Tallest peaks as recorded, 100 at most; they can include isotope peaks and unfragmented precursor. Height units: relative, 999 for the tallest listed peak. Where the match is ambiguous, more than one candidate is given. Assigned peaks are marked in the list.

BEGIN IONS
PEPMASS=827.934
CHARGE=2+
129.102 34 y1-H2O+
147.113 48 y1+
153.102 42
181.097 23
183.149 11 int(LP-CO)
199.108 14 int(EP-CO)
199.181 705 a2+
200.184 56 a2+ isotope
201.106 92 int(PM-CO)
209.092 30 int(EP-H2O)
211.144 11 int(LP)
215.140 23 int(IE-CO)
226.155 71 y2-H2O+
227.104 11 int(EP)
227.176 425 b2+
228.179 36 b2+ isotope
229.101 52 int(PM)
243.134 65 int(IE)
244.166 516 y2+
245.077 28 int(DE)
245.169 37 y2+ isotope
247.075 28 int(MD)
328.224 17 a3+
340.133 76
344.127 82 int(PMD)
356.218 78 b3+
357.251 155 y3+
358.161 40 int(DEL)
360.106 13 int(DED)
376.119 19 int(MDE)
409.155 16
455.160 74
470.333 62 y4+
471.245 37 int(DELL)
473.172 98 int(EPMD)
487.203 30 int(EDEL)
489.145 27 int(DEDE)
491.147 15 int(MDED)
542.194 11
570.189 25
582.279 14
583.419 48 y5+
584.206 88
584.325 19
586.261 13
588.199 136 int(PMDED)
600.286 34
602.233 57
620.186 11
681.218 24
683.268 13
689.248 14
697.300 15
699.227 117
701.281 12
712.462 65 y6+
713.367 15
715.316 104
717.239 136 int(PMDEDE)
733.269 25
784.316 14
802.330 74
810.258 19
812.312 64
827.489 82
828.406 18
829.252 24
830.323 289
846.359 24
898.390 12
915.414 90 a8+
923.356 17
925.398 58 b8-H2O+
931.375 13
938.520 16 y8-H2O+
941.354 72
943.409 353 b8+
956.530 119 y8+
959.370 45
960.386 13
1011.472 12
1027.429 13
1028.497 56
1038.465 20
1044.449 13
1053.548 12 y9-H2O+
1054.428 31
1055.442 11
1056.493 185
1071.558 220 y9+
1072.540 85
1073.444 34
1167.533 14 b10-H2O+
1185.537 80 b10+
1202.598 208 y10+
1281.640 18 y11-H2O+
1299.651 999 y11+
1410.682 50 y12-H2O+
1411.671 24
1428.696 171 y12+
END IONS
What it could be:
- IIEPMDEDELLLPK: 0.99
Chemical formula: C74H123N15O25S | Theoretical neutral mass: 1653.8535 Da | Precursor neutral mass: 1653.853 Da | Residues whose order the peaks leave open: E7-D8

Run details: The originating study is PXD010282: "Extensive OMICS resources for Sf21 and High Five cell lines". Species listed for the study: Spodoptera frugiperda and Trichoplusia ni. Sample details: strain: High Five; material: cells; extract: tryptic peptides, high pH reversed-phase prefractionated; method: MaxQuant Andromeda peak list, HCD FTMS. Enzymatic digestion was performed using trypsin. Multiply charged fragments may be listed at their singly charged m/z, since the data were charge-deconvoluted.